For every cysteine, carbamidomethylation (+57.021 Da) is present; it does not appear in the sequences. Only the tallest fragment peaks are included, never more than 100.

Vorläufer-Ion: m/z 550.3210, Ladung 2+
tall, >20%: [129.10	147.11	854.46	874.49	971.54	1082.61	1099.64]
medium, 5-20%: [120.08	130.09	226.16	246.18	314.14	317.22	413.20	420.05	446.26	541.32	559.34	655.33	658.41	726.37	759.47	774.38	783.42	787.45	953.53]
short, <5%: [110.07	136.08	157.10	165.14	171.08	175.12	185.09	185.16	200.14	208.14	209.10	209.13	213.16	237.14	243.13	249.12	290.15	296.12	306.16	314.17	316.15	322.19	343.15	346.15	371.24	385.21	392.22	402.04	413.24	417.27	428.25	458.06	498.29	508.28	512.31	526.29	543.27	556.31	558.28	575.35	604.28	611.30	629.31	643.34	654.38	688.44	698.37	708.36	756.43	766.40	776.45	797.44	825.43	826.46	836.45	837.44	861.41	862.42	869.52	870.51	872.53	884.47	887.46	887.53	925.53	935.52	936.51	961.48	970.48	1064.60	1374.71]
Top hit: KPSEVLEAVK
Confidence: 0.99
Also possible: none close
Mods: none | Chemical formula: C49H86N12O16 | Cleavages seen: 9 of 9 | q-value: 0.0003 | Order not fixed by the main ion series: none
Identified fragments:
971.54 y9
874.49 y8
129.10 y1-18
854.46 b8
147.11 y1
783.42 b7
953.53 b9
130.09 y1-17
787.45 y7
413.20 int. PSEV
559.34 y5
317.22 y3
655.33 int. PSEVLE
226.16 b2
658.41 y6
541.32 prec-18^2
314.14 int. PSE
246.18 y2
446.26 y4
526.29 int. PSEVL
654.38 b6
837.44 b8-17
209.13 b2-17
766.40 b7-17
185.09 int. PS
925.53 a9
413.24 int. VLEA
316.15 int. SEV
836.45 b8-18
314.17 int. LEA
157.10 int. PS-28
296.12 int. PSE-18
935.52 b9-18
392.22 b7^2
208.14 b2-18
428.25 y4-18
243.13 int. LE
Apparently also in the isolation window: VLQALNVSKK/2 at m/z 550.34, with b2 213.16, y5 575.35, y6 688.44, y7 759.47, y8 887.53

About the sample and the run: enzyme=trypsin. Instrument of acquisition: Orbitrap Exploris 480.